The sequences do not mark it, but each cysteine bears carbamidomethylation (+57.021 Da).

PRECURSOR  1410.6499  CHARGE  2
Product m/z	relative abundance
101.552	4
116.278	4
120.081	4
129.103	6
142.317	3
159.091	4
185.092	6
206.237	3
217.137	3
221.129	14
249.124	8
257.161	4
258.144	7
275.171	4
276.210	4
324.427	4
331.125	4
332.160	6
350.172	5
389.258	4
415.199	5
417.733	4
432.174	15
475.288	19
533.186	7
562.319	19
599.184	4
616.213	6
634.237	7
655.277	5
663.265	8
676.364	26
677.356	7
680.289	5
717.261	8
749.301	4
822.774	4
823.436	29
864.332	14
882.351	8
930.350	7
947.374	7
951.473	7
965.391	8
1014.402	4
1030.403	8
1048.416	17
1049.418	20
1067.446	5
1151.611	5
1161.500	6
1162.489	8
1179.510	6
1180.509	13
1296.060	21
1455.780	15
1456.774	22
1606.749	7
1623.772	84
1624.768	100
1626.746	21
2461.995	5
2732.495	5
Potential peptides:
- TFTTNDSDTTIPMDESLQFNSSLQK (secure, 99%)
Mods: none; Molecular formula: C119H186N30O47S; Calculated monoisotopic mass: 2819.2807 Da; Error: +1.6 ppm; Intensity explained: 60%; Source protein: Golgi SNAP receptor complex member 2 (GOSR2, O14653); Residues: 108-132; Protein's organism: Homo sapiens; Measured neutral mass: 2819.285 Da
Ion assignments: 275.17 y2; 475.29 y4; 562.32 y5; 676.36 y6; 823.44 y7; 1151.61 y10; 1623.77 y14; 249.12 b2; 350.17 b3; 680.29 b6; 882.35 b8; 129.10 y1-H2O; 257.16 y2-H2O; 258.14 y2-NH3; 1606.75 y14-NH3; 332.16 b3-H2O; 663.27 b6-NH3; 864.33 b8-H2O; 965.39 b9-H2O; 1179.51 b11-H2O; 1180.51 b11-NH3; 221.13 a2; 331.13 int(TND); 432.17 int(TTND); 120.08 Imm-F; 1624.77 y14 isotope

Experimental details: Sample origin: Homo sapiens. Sample conditions: method: Q Exactive, LC-MS/MS. Digested with trypsin. MS/MS fragmentation: HCD.